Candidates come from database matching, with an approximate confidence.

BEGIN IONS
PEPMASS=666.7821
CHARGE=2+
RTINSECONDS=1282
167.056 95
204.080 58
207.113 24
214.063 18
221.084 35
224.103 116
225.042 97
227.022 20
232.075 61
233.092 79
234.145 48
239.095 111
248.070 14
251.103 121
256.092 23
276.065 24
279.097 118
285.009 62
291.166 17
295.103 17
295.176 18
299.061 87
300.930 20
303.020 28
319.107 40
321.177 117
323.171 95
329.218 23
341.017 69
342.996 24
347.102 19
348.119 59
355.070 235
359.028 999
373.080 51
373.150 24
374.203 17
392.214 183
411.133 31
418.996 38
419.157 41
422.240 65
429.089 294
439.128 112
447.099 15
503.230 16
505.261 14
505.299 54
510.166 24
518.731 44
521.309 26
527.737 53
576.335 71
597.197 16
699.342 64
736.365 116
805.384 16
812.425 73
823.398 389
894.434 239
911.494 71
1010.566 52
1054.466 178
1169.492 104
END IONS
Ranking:
1. YDC[+57.0215]ASC[+57.0215]AIASSK: very strong, 99%
Mods: carbamidomethylation on C3 and carbamidomethylation on C6
Error: +0.8 ppm
Backbone bonds with an ion: 10 of 11
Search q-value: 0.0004
Residues the ladder does not order: S11-K12
Identified fragments: 234.145 is y2, 251.103 is a2, 279.097 is b2, 319.107 is int. C[+57.0215]AS, 321.177 is y3, 347.102 is int. DC[+57.0215]A, 374.203 is y4-H2O, 392.214 is y4, 411.133 is a3, 439.128 is b3, 505.299 is y5, 510.166 is b4, 518.731 is y10-H2O++, 527.737 is y10++, 576.335 is y6, 597.197 is b5, 736.365 is y7, 805.384 is y8-H2O, 823.398 is y8, 894.434 is y9, 1054.466 is y10, 1169.492 is y11

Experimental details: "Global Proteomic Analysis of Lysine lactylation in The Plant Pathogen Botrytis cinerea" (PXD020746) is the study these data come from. The sample: organism: Botrytis cinerea; strain: B05.10; material: mycelium; genotype: wild type; medium: YEPD; extract: anti-lactyllysine enriched tryptic peptides. Proteins were digested with trypsin. Data were collected with HCD fragmentation on Q Exactive HF.